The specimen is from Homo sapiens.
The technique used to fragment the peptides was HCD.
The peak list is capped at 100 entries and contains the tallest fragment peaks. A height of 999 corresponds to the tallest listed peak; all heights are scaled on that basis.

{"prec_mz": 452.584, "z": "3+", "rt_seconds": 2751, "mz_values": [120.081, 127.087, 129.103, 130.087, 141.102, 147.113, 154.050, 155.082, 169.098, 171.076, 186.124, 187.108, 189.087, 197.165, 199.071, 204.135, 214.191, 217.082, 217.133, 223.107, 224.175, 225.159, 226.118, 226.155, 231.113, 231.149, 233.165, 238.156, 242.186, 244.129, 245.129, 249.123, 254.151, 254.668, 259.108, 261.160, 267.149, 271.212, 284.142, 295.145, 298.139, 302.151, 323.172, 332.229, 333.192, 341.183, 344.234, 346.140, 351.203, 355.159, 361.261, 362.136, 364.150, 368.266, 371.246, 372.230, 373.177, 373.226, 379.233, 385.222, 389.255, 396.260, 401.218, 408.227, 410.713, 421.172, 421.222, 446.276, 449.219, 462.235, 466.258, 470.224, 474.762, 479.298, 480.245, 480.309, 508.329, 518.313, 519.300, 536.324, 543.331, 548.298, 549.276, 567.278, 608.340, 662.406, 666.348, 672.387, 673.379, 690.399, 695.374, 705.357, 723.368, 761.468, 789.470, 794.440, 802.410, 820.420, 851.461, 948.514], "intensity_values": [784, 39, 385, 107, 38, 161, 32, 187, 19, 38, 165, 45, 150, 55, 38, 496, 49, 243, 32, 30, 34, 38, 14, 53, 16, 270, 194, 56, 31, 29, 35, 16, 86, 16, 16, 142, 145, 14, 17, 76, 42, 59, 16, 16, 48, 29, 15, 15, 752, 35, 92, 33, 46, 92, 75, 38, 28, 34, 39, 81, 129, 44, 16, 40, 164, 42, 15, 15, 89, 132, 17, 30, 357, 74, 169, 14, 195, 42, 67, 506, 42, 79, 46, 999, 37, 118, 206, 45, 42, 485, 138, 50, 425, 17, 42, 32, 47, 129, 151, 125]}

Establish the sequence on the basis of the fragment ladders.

Neutral mass 1354.730 Da (precursor m/z 452.584, 3+).

y ions: C-terminus first, starting mass water plus a proton (19.018):
y1 147.113: +128.095 = K
y2 204.135: +57.022 = G
y3 351.203: +147.068 = F
y4 480.245: +129.042 = E
y5 567.278: +87.033 = S
y6 666.348: +99.070 = V
y7 723.368: +57.020 = G
y8 820.420: +97.052 = P
Beyond the last y ion, up to the whole peptide (MH+): 535.32 = a gap of unknown composition

b series, reading in from the N-terminus, initial value a proton (1.007):
b2 242.186: +241.179 = a gap (could be K + L/I, in either order)
b3 389.255: +147.069 = F
b4 536.324: +147.069 = F
b6 690.399: +154.075 = a gap (could be G + P, in either order)
b7 789.470: +99.071 = V

These steps get as far as [241.179 Da]FFPGVSEFGK, leaving the gaps open.

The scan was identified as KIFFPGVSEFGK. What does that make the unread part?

KI accounts for the 241.179 gap (calc. 241.179).
Whole peptide: calculated 1354.729 Da, measured 1354.730.

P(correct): 99%
Labelled peaks: 567.278 [y5]; 120.081 [imm F]; 351.203 [y3]; 536.324 [b4]; 204.135 [y2]; 690.399 [b6]; 723.368 [y7]; 129.103 [y1-18]; 217.082 [int SE]; 666.348 [y6]; 508.329 [a4]; 233.165 [int IF-28]; 155.082 [int PG]; 480.245 [y4]; 186.124 [b3-18^2]; 410.713 [y8^2]; 147.113 [y1]; 189.087 [int SE-28]; 267.149 [int FF-28]; 261.160 [int IF]; 462.235 [y4-18]; 389.255 [b3]; 820.420 [y8]; 662.406 [a6]; 130.087 [y1-17]; 361.261 [a3]; 449.219 [int FFPG]; 254.151 [int PGV]; 295.145 [int FF]; 371.246 [b3-18]; 519.300 [b4-17]; 302.151 [int FPG]; 705.357 [y7-18]; 214.191 [a2]; 333.192 [y3-18]; 802.410 [y8-18]; 364.150 [int SEF]; 672.387 [b6-18]; 187.108 [y2-17]; 421.172 [int SEFG]; 518.313 [b4-18]; 789.470 [b7]; 408.227 [int IFF]; 127.087 [int PG-28]; 372.230 [b3-17]; 199.071 [int SE-18]; 225.159 [b2-17]; 245.129 [int FP]; 224.175 [b2-18]; 217.133 [int FP-28]; 242.186 [b2]; 470.224 [int PGVSE]; 244.129 [int GVS]; 341.183 [int PGVS]; 284.142 [y5^2]; 761.468 [a7]; 401.218 [int FPGV]; 346.140 [int SEF-18]; 226.118 [int GVS-18]